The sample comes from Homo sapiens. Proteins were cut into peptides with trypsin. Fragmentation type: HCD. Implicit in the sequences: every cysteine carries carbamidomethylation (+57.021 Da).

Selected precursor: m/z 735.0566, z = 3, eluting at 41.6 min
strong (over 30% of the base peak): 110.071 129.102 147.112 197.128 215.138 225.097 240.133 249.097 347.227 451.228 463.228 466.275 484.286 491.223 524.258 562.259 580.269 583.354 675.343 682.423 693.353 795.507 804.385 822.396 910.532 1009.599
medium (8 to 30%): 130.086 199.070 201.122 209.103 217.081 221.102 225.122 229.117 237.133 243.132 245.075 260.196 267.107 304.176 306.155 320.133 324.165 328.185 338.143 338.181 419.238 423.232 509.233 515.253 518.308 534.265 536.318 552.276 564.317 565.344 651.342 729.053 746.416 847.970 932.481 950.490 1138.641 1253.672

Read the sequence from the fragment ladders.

The 3+ precursor at m/z 735.0566 corresponds to a neutral mass of 2202.148 Da.

y ions, from the C-terminus, starting at water plus a proton (19.018):
y1 147.112: +128.094 = K
y2 260.196: +113.084 = L/I
y3 347.227: +87.031 = S
y4 484.286: +137.059 = H
y5 583.354: +99.068 = V
y6 682.423: +99.069 = V
y7 795.507: +113.084 = L/I
y8 910.532: +115.025 = D
y9 1009.599: +99.067 = V
y10 1138.641: +129.042 = E
y11 1253.672: +115.031 = a gap consistent with D
From the last y ion up to MH+: 949.48 = an unassigned stretch

b series read N-terminus first; origin at a proton (1.007):
b2 243.132: +242.125 = maybe E + L/I, or K + N; order not shown
b4 509.233: +266.101 = maybe E + H; order not shown
b5 580.269: +71.036 = A
b6 693.353: +113.084 = L/I
b7 822.396: +129.043 = E
b8 950.490: +128.094 = K

From these steps alone: (242.125 Da)(266.101 Da)ALEK(115.031 Da)EVDLVVHSLK. L is written for L/I.

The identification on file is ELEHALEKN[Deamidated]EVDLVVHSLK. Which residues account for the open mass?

Gap 242.125 -> EL (242.127)
Gap 266.101 -> EH (266.102)
Gap 115.031 -> N[Deamidated] (115.027)
Peptide mass: 2202.153 Da (calculated).

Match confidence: 99%
Assigned peaks: 147.112: y1, 260.196: y2, 347.227: y3, 484.286: y4, 583.354: y5, 682.423: y6, 795.507: y7, 910.532: y8, 1009.599: y9, 1138.641: y10, 1253.672: y11, 847.970: y15(2+), 243.132: b2, 509.233: b4, 580.269: b5, 693.353: b6, 822.396: b7, 950.490: b8, 129.102: y1-H2O, 130.086: y1-NH3, 466.275: y4-H2O, 565.344: y5-H2O, 225.122: b2-H2O, 491.223: b4-H2O, 562.259: b5-H2O, 675.343: b6-H2O, 804.385: b7-H2O, 932.481: b8-H2O, 524.258: b9-H2O(2+), 215.138: a2, 552.276: a5, 729.053: prec-H2O(3+), 201.122: SL internal, 209.103: HA internal, 217.081: N[Deamidated]E-CO internal, 225.097: HS internal, 229.117: EV internal, 237.133: VH internal, 245.075: N[Deamidated]E internal, 249.097: EH-H2O internal, 267.107: EH internal, 306.155: VHS-H2O internal, 320.133: EHA-H2O internal, 324.165: VHS internal, 328.185: VDL internal, 338.143: EHA internal, 338.181: HSL internal, 423.232: VVHS internal, 451.228: LEHA internal, 110.071: imm H